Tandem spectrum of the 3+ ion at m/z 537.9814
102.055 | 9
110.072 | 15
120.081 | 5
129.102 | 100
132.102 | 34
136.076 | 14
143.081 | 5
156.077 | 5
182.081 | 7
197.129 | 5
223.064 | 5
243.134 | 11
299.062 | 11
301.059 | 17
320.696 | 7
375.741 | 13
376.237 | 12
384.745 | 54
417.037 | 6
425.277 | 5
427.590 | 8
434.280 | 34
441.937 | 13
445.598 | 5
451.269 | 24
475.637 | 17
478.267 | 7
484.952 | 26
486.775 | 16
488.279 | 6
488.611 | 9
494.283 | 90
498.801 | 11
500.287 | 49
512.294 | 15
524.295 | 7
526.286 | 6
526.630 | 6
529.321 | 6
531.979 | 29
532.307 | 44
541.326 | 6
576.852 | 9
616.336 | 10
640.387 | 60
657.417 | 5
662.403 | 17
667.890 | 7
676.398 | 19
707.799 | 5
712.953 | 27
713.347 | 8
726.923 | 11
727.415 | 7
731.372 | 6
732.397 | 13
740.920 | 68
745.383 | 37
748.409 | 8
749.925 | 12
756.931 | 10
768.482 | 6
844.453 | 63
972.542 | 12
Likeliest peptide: VGRAQKKVERQAEL (firm, 99%)
Mods: none
Molecular formula: C68H122N24O21
Mass error: +0.5 ppm
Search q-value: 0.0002
Neutral mass: 1610.922 Da
Fragment matches: 102.055 [imm. E], 129.102 [a2], 132.102 [y1], 243.134 [y2-18], 320.696 [b6(2+)], 375.741 [b7-18(2+)], 384.745 [b7(2+)], 425.277 [b8-18(2+)], 434.280 [b8(2+)], 478.267 [y8-17(2+)], 486.775 [y8(2+)], 494.283 [b5-18], 498.801 [b9(2+)], 512.294 [b5], 531.979 [p-18(3+)], 532.307 [p-17(3+)], 576.852 [b10(2+)], 616.336 [y5], 640.387 [b6], 667.890 [b12-17(2+)], 676.398 [b12(2+)], 740.920 [b13(2+)], 745.383 [y6], 756.931 [y13(2+)], 768.482 [b7], 844.453 [y7], 972.542 [y8]

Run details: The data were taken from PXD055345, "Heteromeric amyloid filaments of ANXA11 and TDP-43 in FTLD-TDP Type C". Material from Homo sapiens was analysed. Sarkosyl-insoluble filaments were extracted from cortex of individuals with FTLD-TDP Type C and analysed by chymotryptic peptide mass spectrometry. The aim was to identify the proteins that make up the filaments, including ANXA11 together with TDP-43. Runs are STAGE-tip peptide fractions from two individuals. Experimental condition: material: prefrontal cortex, sarkosyl-insoluble filament extract; clinical group: FTLD-TDP type C; extract: sarkosyl-insoluble, chymotrypsin digest; fraction: 2. Proteins were subjected to digestion with chymotrypsin. Spectra were recorded on Q Exactive Plus using HCD fragmentation.